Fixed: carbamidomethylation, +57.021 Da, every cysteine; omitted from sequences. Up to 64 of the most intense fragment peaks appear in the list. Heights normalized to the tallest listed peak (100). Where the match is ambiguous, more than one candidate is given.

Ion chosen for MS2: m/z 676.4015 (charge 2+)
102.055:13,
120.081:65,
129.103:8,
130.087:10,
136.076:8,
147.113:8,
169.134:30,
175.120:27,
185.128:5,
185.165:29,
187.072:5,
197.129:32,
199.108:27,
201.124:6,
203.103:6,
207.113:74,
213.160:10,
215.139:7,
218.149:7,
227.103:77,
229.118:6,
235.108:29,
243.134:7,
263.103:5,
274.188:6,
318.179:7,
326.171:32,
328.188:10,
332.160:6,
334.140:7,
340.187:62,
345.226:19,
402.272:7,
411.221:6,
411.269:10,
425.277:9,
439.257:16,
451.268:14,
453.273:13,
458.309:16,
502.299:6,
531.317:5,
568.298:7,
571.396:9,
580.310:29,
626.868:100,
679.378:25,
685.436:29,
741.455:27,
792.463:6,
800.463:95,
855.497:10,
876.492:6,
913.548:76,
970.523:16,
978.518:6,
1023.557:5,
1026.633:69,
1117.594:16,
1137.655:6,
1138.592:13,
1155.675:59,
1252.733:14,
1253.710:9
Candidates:
  VPELIDNLLAVR, 0.99
PTMs: none | Precursor mass error: +1.0 ppm | Backbone bonds with an ion: 11 of 11 | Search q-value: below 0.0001 | Protein match: Fatty acid metabolism regulator protein (fadR, Q7N3Z5) | Organism: Photorhabdus laumondii | Precursor neutral mass: 1350.788 Da | Order not shown by the fragments: none
Identified fragments: 175.12 y1 | 274.19 y2 | 345.23 y3 | 458.31 y4 | 571.40 y5 | 685.44 y6 | 800.46 y7 | 913.55 y8 | 1026.63 y9 | 1155.68 y10 | 1252.73 y11 | 626.87 y11 2+ | 197.13 b2 | 326.17 b3 | 439.26 b4 | 1137.66 y10-H2O | 876.49 b8-H2O | 169.13 a2 | 185.13 internal-LA | 199.11 internal-PE-CO | 201.12 internal-ID-CO | 215.14 internal-EL-CO | 227.10 internal-PE | 229.12 internal-ID | 243.13 internal-EL | 340.19 internal-PEL | 453.27 internal-PELI | 568.30 internal-PELID | 102.06 imm. E
Probably co-isolated: SFFDNPLEALAK, 2+, precursor 676.35. Ions: 147.11 y1 | 218.15 y2 | 235.11 b2 | 402.27 y4 | 531.32 y5 | 741.46 y7 | 855.50 y8 | 970.52 y9 | 1117.59 y10

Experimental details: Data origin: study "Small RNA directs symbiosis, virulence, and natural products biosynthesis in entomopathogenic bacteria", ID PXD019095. The sample was obtained from Photorhabdus laumondii. The sample was digested using trypsin. Source instrument: Q Exactive.